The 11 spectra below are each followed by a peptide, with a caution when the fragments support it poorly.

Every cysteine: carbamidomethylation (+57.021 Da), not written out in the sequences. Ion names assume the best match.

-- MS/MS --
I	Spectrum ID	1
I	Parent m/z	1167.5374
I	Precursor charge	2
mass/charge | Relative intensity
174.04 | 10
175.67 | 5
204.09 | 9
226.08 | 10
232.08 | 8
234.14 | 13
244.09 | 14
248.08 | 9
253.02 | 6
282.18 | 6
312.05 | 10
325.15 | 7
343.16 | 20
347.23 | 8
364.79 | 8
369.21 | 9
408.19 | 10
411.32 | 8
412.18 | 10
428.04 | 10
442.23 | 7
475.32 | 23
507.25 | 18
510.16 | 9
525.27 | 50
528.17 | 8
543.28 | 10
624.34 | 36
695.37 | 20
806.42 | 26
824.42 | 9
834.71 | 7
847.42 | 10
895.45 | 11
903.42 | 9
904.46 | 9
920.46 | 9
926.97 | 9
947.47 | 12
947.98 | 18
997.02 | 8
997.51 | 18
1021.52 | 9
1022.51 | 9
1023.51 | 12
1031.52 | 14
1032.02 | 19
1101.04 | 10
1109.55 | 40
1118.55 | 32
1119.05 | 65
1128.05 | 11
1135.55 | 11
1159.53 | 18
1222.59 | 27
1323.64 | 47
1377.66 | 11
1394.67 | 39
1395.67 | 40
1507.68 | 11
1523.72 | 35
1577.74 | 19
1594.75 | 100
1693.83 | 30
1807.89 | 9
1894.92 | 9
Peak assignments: 234.14 is y2 +SK, 347.23 is y3 +L, 475.32 is y4 +K, 806.42 is y7 +SED, 920.46 is y8 +N, 1021.52 is y9 +T, 1222.59 is y11 +SN, 1323.64 is y12 +T, 1394.67 is y13 +A, 1523.72 is y14 +E, 1594.75 is y15 +A, 1693.83 is y16 +V, 847.42 is y16++, 947.47 is y18++ +SL, 528.17 is b5, 1377.66 is y13-NH3, 1577.74 is y15-NH3, 895.45 is y17-NH3++, 1031.52 is y20-H3PO4++, 244.09 is b3-H3PO4, 343.16 is b4-H3PO4, 510.16 is b5-H2O, 543.28 is b6-H3PO4, 1118.55 is precursor-H3PO4++, 947.98 is y18++ iso1, 1022.51 is y9 iso1, 1023.51 is y9 iso2, 1032.02 is y20-H3PO4++ iso1, 1119.05 is precursor-H3PO4++ iso1, 1395.67 is y13 iso1
Peptide matches: {"SSS[+79.9663]VSLVAEATSNTNSEDKLSK": "75%", "S[+79.9663]SSVSLVAEATSNTNSEDKLSK": "10%", "SS[+79.9663]SVSLVAEATSNTNSEDKLSK": "5%"}
These differ only in where the modification sits.

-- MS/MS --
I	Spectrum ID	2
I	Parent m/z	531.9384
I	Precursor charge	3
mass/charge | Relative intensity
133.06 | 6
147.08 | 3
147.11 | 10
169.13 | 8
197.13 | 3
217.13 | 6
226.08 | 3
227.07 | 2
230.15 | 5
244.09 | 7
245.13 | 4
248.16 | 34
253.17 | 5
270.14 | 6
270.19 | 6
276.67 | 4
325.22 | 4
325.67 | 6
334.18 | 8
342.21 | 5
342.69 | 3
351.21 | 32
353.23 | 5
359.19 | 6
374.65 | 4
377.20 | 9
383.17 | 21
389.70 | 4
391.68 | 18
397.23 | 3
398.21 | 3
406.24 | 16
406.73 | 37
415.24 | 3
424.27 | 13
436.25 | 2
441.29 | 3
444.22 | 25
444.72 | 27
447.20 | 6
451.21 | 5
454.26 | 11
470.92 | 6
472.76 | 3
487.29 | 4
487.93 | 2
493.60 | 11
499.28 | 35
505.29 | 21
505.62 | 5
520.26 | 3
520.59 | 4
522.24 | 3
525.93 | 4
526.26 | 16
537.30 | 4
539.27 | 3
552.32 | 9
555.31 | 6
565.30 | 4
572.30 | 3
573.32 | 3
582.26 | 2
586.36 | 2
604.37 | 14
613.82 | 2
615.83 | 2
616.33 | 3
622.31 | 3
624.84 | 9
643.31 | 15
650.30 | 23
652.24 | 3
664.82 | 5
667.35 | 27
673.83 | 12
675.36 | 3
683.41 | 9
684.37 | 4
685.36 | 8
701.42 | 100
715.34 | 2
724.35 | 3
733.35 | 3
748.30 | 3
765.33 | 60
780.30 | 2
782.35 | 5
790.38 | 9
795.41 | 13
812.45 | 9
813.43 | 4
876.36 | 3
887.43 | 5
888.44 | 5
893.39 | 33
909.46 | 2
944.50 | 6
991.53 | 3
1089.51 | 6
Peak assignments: 147.11 is y1 +K, 248.16 is y2 +T, 377.20 is y3 +E, 505.29 is y4 +K, 604.37 is y5 +V, 701.42 is y6 +P, 351.21 is y6++, 415.24 is y7++ +Q, 944.50 is y8 +D, 472.76 is y8++, 572.30 is y10++ +AQ, 270.19 is b2 +IR, 451.21 is b3 +T[+79.9663], 522.24 is b4 +A, 650.30 is b5 +Q, 765.33 is b6 +D, 383.17 is b6++, 893.39 is b7 +Q, 447.20 is b7++, 1089.51 is b9 +PV, 673.83 is b11++ +KE, 724.35 is b12++ +T, 230.15 is y2-H2O, 359.19 is y3-H2O, 487.29 is y4-H2O, 586.36 is y5-H2O, 683.41 is y6-H2O, 342.21 is y6-H2O++, 812.45 is y7-NH3, 406.24 is y7-H2O++, 406.73 is y7-NH3++, 613.82 is y11-H3PO4++, 253.17 is b2-NH3, 353.23 is b3-H3PO4, 424.27 is b4-H3PO4, 552.32 is b5-H3PO4, 276.67 is b5-H3PO4++, 667.35 is b6-H3PO4, 748.30 is b6-NH3, 334.18 is b6-H3PO4++, 374.65 is b6-NH3++, 795.41 is b7-H3PO4, 876.36 is b7-NH3, 398.21 is b7-H3PO4++, 991.53 is b9-H3PO4, 624.84 is b11-H3PO4++, 664.82 is b11-H2O++, 675.36 is b12-H3PO4++, 715.34 is b12-H2O++, 622.31 is a5, 499.28 is precursor-H3PO4+++, 525.93 is precursor-H2O+++, 526.26 is precursor-NH3+++, 169.13 is int PV-CO, 197.13 is int PV, 244.09 is int QD, 325.22 is int PVK, 454.26 is int PVKE, 555.31 is int PVKET
Peptide matches: {"IRT[+79.9663]AQDQPVKETK": "99%"}
Modifications: phosphorylation on T3
Matched intensity: 75%
Bonds covered: 11 of 12

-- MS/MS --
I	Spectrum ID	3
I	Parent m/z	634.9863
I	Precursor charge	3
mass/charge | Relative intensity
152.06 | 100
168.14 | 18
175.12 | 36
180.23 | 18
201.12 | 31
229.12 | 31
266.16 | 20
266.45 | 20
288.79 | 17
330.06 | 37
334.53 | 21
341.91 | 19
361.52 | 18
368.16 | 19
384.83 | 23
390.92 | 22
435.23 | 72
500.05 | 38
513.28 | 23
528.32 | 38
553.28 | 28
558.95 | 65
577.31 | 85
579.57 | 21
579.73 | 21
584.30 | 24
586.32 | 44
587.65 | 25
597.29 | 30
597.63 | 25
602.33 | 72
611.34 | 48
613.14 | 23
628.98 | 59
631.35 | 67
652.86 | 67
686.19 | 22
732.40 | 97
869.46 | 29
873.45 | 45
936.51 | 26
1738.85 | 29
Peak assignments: none made
Peptide matches: no confident match

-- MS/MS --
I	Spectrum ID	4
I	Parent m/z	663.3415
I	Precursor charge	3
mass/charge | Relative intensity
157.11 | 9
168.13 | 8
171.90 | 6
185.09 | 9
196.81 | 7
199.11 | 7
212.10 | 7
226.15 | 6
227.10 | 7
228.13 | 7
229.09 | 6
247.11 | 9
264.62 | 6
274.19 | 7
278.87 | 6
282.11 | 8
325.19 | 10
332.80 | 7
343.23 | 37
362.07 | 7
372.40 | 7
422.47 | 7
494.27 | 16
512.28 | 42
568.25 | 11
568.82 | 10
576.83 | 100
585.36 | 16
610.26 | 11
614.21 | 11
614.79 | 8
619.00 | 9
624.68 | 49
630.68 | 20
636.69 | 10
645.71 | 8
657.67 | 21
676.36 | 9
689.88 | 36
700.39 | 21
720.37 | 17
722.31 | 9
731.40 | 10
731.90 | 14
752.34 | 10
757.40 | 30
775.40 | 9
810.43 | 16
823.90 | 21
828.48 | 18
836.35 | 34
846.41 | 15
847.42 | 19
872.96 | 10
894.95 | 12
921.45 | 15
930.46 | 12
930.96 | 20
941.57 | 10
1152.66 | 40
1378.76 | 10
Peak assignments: 343.23 is y3 +PVK, 585.36 is y5 +LE, 700.39 is y6 +D, 828.48 is y7 +K, 941.57 is y8 +L, 1152.66 is y10 +PN, 576.83 is y10++, 1378.76 is y12 +PE, 689.88 is y12++, 823.90 is y14++ +ST[+79.9663], 894.95 is y16++ +AA, 930.46 is y17++ +A, 610.26 is b6, 836.35 is b8 +PE, 921.45 is b17++, 731.40 is y13-H3PO4++, 810.43 is y15-H3PO4++, 325.19 is b4-NH3, 512.28 is b6-H3PO4, 630.68 is precursor-H3PO4+++, 657.67 is precursor-NH3+++, 199.11 is int PE-CO, 212.10 is int PN, 227.10 is int PE, 228.13 is int NL, 731.90 is y13-H3PO4++ iso1, 930.96 is y17++ iso1
Peptide matches: {"KAAAST[+79.9663]PEPNLKDLEPVK": "80%", "KAAAS[+79.9663]TPEPNLKDLEPVK": "20%"}
These differ only in where the modification sits.

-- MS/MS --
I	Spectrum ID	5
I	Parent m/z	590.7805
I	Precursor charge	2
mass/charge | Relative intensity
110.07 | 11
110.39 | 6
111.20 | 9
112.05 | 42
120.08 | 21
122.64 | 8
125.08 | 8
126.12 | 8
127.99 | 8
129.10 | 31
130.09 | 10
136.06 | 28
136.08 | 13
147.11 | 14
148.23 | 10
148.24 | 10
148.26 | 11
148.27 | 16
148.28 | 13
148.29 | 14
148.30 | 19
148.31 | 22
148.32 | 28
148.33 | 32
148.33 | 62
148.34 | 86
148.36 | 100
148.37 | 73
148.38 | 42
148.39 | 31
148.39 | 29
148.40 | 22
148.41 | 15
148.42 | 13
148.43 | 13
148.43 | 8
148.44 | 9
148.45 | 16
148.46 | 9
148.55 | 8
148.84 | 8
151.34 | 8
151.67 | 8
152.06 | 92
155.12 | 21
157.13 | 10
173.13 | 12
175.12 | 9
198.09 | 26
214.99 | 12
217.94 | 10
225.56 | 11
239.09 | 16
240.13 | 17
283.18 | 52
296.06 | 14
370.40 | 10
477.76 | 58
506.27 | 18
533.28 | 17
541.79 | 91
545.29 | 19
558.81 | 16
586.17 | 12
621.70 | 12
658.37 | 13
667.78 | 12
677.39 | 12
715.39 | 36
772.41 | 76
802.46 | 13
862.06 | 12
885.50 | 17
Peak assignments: 147.11 is y1 +K, 545.29 is y4 +FNH, 658.37 is y5 +I, 715.39 is y6 +G, 772.41 is y7 +G, 885.50 is y8 +L, 296.06 is b3 +AGS[+79.9663], 129.10 is y1-H2O, 130.09 is y1-NH3, 477.76 is y9-H3PO4++, 506.27 is y10-H3PO4++, 198.09 is b3-H3PO4, 541.79 is precursor-H3PO4++, 110.07 is H immonium, 120.08 is F immonium
Peptide matches: {"AGS[+79.9663]LGGIFNHK": "99%"}
Modifications: phosphorylation on S3
Matched intensity: 27%
Bonds covered: 6 of 10

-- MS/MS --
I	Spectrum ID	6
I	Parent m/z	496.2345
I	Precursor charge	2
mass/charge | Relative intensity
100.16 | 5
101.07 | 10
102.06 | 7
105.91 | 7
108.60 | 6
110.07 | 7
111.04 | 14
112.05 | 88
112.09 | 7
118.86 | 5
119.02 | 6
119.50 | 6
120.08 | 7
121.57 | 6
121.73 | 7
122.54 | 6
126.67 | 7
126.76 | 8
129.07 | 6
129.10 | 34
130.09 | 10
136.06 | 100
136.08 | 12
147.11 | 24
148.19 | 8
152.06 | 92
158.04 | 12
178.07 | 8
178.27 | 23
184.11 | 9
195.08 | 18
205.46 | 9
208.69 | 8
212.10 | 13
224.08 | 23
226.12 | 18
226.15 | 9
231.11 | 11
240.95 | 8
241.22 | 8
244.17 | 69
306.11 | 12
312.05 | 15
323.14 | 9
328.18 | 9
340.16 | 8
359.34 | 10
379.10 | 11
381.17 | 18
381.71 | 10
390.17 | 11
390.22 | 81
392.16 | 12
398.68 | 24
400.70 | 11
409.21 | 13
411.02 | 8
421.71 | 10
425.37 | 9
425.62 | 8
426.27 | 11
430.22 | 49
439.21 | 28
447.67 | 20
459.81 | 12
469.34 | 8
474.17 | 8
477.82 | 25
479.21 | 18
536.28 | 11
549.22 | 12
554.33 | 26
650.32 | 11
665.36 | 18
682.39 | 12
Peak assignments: 147.11 is y1 +K, 244.17 is y2 +P, 439.21 is y7++, 212.10 is b2 +NP, 340.16 is b3 +Q, 129.10 is y1-H2O, 130.09 is y1-NH3, 226.15 is y2-H2O, 426.27 is y4-H3PO4, 554.33 is y5-H3PO4, 682.39 is y6-H3PO4, 390.22 is y7-H3PO4++, 195.08 is b2-NH3, 323.14 is b3-NH3, 650.32 is b6-H3PO4, 184.11 is a2, 101.07 is Q immonium
Peptide matches: {"NPQQS[+79.9663]LPK": "99%"}
Modifications: phosphorylation on S5
Matched intensity: 29%
Bonds covered: 5 of 7

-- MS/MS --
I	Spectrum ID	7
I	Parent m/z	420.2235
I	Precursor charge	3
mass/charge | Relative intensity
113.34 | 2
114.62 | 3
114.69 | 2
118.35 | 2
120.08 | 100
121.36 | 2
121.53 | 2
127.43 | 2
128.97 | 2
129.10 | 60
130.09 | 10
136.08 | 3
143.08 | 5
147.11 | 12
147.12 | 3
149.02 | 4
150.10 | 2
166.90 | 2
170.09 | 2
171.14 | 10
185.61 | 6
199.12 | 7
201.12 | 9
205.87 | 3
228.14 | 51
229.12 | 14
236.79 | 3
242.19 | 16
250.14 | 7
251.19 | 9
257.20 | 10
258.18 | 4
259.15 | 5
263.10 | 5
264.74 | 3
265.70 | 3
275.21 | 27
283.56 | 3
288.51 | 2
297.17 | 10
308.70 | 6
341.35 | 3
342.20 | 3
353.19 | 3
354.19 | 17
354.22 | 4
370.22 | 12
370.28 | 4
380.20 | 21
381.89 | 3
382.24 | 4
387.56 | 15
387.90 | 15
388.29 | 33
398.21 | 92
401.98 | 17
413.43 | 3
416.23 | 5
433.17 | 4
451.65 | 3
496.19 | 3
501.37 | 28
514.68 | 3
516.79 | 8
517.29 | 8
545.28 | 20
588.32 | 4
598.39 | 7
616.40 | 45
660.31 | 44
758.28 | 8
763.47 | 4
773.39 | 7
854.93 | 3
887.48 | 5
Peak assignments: 147.11 is y1 +K, 275.21 is y2 +K, 388.29 is y3 +L, 501.37 is y4 +L, 251.19 is y4++, 616.40 is y5 +D, 308.70 is y5++, 763.47 is y6 +F, 382.24 is y6++, 228.14 is b2 +RA, 496.19 is b4 +S[+79.9663]T, 758.28 is b6 +FD, 129.10 is y1-H2O, 130.09 is y1-NH3, 257.20 is y2-H2O, 258.18 is y2-NH3, 370.28 is y3-H2O, 598.39 is y5-H2O, 297.17 is b3-H3PO4, 398.21 is b4-H3PO4, 545.28 is b5-H3PO4, 660.31 is b6-H3PO4, 773.39 is b7-H3PO4, 387.56 is precursor-H3PO4+++, 201.12 is int DL-CO, 229.12 is int DL, 242.19 is int LK, 263.10 is int FD, 342.20 is int DLL, 120.08 is F immonium, 387.90 is precursor-H3PO4+++ iso1
Peptide matches: {"RAS[+79.9663]TFDLLKK": "85%", "RAST[+79.9663]FDLLKK": "15%"}
These differ only in where the modification sits.
Modifications: phosphorylation on S3
Matched intensity: 76%
Bonds covered: 7 of 9

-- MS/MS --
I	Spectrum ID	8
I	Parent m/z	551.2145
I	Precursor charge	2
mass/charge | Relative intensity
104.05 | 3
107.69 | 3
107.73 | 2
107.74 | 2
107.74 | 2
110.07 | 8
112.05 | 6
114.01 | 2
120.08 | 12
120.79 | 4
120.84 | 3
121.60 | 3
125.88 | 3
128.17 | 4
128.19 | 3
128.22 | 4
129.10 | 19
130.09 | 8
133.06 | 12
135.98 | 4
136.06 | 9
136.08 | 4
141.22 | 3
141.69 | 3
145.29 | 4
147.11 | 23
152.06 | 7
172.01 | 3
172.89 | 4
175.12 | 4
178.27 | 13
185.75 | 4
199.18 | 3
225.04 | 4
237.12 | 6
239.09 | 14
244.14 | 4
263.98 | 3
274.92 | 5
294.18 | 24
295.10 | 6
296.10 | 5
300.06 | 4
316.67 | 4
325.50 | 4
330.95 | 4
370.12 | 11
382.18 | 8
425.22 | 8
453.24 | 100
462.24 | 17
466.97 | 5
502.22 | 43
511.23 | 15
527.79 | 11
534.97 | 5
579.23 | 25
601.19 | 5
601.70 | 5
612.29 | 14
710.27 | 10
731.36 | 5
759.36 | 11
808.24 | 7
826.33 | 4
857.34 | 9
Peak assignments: 147.11 is y1 +K, 294.18 is y2 +F, 425.22 is y3 +M, 244.14 is b2 +SR, 808.24 is b6, 129.10 is y1-H2O, 130.09 is y1-NH3, 579.23 is b5-H3PO4, 710.27 is b6-H3PO4, 857.34 is b7-H3PO4, 502.22 is precursor-H3PO4++, 104.05 is M immonium, 120.08 is F immonium
Peptide matches: {"SRS[+79.9663]S[+79.9663]VMFK": "45%", "S[+79.9663]RS[+79.9663]SVMFK": "30%", "S[+79.9663]RSS[+79.9663]VMFK": "25%"}
These differ only in where the modification sits.

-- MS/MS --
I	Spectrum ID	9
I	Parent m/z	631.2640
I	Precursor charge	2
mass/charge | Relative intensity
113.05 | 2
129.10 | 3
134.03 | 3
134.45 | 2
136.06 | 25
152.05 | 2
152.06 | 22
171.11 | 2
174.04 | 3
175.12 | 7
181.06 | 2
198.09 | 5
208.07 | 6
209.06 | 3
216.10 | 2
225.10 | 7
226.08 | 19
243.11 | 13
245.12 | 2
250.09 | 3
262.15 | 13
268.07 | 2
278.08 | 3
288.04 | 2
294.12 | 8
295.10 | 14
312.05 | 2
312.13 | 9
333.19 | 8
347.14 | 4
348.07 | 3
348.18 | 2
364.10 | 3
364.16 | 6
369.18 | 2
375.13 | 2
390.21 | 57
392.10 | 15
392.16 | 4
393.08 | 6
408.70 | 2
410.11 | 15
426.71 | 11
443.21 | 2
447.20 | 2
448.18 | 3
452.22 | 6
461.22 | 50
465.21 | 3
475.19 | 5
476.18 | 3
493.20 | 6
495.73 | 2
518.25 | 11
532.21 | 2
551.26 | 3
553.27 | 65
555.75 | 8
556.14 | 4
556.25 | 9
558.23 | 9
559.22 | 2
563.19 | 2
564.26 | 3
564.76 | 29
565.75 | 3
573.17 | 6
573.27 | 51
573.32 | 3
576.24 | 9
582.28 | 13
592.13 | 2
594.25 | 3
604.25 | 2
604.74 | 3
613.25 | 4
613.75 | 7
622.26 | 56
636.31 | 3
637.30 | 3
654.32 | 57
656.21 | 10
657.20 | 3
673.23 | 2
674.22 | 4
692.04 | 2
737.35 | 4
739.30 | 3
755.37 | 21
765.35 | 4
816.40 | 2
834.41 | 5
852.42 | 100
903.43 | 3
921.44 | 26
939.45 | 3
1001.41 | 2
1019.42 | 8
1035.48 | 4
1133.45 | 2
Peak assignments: 175.12 is y1 +R, 262.15 is y2 +S, 333.19 is y3 +A, 390.21 is y4 +G, 553.27 is y5 +Y, 654.32 is y6 +T, 755.37 is y7 +T, 852.42 is y8 +P, 426.71 is y8++, 1019.42 is y9 +S[+79.9663], 1133.45 is y10 +N, 243.11 is b2 +QN, 410.11 is b3 +S[+79.9663], 245.12 is y2-NH3, 636.31 is y6-H2O, 637.30 is y6-NH3, 737.35 is y7-H2O, 369.18 is y7-H2O++, 834.41 is y8-H2O, 921.44 is y9-H3PO4, 1001.41 is y9-H2O, 461.22 is y9-H3PO4++, 1035.48 is y10-H3PO4, 518.25 is y10-H3PO4++, 558.23 is y10-H2O++, 225.10 is b2-H2O, 226.08 is b2-NH3, 312.13 is b3-H3PO4, 392.10 is b3-H2O, 393.08 is b3-NH3, 582.28 is precursor-H3PO4++, 622.26 is precursor-H2O++, 198.09 is int GAS-H2O, 216.10 is int GAS
Peptide matches: {"QNS[+79.9663]PTTYGASR": "99%"}
Modifications: phosphorylation on S3
Matched intensity: 64%
Bonds covered: 10 of 10

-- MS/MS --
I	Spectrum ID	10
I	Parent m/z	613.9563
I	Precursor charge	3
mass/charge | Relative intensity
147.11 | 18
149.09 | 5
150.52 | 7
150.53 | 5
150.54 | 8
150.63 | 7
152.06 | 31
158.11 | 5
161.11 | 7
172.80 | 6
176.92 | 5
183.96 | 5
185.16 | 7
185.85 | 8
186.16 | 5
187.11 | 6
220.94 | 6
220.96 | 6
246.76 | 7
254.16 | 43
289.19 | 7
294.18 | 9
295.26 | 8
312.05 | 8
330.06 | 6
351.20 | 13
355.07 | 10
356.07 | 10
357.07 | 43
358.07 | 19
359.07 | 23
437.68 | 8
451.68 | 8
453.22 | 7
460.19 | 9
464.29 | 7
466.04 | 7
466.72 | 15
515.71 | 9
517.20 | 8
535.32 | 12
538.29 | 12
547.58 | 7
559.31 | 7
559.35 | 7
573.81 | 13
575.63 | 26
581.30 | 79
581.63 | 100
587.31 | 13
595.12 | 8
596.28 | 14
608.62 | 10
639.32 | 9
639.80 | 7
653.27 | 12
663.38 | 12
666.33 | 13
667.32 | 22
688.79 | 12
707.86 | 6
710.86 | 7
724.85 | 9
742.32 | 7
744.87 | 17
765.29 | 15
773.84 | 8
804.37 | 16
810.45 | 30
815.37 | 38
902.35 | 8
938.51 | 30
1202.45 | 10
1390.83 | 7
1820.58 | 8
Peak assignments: 147.11 is y1 +K, 294.18 is y2 +F, 351.20 is y3 +G, 464.29 is y4 +L, 535.32 is y5 +A, 663.38 is y6 +Q, 810.45 is y7 +F, 938.51 is y8 +Q, 538.29 is y9++ +H, 573.81 is y10++ +A, 254.16 is b2 +RP, 765.29 is b7, 902.35 is b8 +H, 451.68 is b8++, 515.71 is b9++ +Q, 653.27 is b11++ +FQ, 688.79 is b12++ +A, 773.84 is b14++ +LG, 744.87 is y14-H3PO4++, 596.28 is b6-H3PO4, 667.32 is b7-H3PO4, 804.37 is b8-H3PO4, 466.72 is b9-H3PO4++, 639.80 is b12-H3PO4++, 724.85 is b14-H3PO4++, 581.30 is precursor-H3PO4+++, 581.63 is precursor-H3PO4+++ iso1
Peptide matches: {"RPS[+79.9663]SGEAHQFQALGFK": "55%", "RPSS[+79.9663]GEAHQFQALGFK": "45%"}
These differ only in where the modification sits.

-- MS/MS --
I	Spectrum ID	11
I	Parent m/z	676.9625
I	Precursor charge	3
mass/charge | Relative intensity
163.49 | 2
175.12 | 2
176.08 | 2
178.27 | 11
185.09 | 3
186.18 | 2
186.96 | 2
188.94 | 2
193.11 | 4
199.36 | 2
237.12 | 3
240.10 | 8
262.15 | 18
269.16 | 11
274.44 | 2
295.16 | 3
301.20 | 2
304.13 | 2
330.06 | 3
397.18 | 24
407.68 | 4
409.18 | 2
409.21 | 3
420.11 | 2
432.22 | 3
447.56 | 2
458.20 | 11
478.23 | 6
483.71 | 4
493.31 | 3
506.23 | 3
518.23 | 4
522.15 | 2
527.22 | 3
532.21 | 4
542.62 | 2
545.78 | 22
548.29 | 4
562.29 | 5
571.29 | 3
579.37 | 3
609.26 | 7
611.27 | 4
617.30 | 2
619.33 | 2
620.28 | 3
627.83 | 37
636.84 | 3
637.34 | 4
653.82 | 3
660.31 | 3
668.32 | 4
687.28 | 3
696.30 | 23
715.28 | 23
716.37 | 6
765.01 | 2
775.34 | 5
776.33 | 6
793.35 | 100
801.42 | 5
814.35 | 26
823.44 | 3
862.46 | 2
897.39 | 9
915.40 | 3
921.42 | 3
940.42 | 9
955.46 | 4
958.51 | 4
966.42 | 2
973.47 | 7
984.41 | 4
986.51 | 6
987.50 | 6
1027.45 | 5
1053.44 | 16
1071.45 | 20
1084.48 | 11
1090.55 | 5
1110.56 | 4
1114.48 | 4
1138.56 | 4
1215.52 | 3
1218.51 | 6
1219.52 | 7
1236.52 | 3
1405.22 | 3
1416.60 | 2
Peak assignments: 175.12 is y1 +R, 262.15 is y2 +S, 478.23 is y4 +TD, 609.26 is y5 +M, 696.30 is y6 +S, 793.35 is y7 +P, 397.18 is y7++, 940.42 is y8 +F, 1027.45 is y9 +S, 1114.48 is y10 +S, 1215.52 is y11 +T, 715.28 is b5, 814.35 is b6 +V, 407.68 is b6++, 915.40 is b7 +T, 458.20 is b7++, 776.33 is b13++, 775.34 is y7-H2O, 617.30 is b5-H3PO4, 716.37 is b6-H3PO4, 897.39 is b7-H2O, 409.21 is b7-H3PO4++, 984.41 is b8-H2O, 1071.45 is b9-H2O, 1138.56 is b10-H3PO4, 1218.51 is b10-H2O, 687.28 is a5, 185.09 is int PS, 532.21 is int PSMTD, 1219.52 is b10-H2O iso1
Peptide matches: {"RYS[+79.9663]EVVTSSFPSMTDSR": "99%"}
Modifications: phosphorylation on S3
Matched intensity: 56%
Bonds covered: 11 of 16

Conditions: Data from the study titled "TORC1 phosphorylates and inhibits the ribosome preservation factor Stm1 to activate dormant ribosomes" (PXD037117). The study covers Saccharomyces cerevisiae and Homo sapiens. Measured on Orbitrap Fusion Lumos.